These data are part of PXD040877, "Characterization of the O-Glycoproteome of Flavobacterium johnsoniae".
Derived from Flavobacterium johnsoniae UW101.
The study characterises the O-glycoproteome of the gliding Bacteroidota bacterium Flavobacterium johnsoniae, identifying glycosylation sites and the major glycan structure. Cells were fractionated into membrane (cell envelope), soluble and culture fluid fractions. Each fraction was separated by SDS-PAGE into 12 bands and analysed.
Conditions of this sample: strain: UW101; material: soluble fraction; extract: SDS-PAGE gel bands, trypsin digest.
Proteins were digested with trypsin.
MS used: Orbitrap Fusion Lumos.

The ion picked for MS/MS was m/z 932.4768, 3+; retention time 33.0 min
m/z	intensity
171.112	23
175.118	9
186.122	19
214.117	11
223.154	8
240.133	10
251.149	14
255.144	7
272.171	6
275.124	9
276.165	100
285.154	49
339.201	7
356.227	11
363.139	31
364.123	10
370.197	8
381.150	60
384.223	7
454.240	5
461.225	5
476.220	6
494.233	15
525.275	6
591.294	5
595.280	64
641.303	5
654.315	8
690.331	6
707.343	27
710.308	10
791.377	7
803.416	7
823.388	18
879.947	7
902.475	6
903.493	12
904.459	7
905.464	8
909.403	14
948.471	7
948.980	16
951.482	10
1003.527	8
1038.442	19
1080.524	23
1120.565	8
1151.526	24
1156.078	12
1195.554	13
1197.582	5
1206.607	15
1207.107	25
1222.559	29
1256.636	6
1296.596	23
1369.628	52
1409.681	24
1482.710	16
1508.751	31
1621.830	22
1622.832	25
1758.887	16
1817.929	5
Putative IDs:
  GLNVTASASVHHLVLTDEKLDGFDTR - very strong, 99%
Modifications: none | Molecular formula: C121H195N35O41 | Mass error: -5.9 ppm | Explained intensity: 57% | Backbone bonds with an ion: 19 of 25 | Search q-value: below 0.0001 | Precursor neutral mass: 2794.409 Da | Residues the ladder does not order: G1-L2, S7-V10, G22-D24
Fragment matches: 276.165 = y2; 595.280 = y5; 285.154 = b3; 1508.751 = y13; 1207.107 = y22^2 M+1; 1622.832 = y14 M+1; 1409.681 = y12; 1080.524 = y9; 1296.596 = y11; 171.112 = b2; 1621.830 = y14; 186.122 = internal NV-CO; 823.388 = y7; 1758.887 = y15; 1206.607 = y22^2; 251.149 = internal HL; 1195.554 = y10; 1156.078 = y21^2; 214.117 = internal NV; 356.227 = a4; 710.308 = y6; 951.482 = y8; 275.124 = internal HH; 175.118 = y1; 223.154 = internal HL-CO; 1120.565 = y20^2; 948.471 = y16^2; 879.947 = y15^2; 384.223 = b4; 461.225 = internal SVHH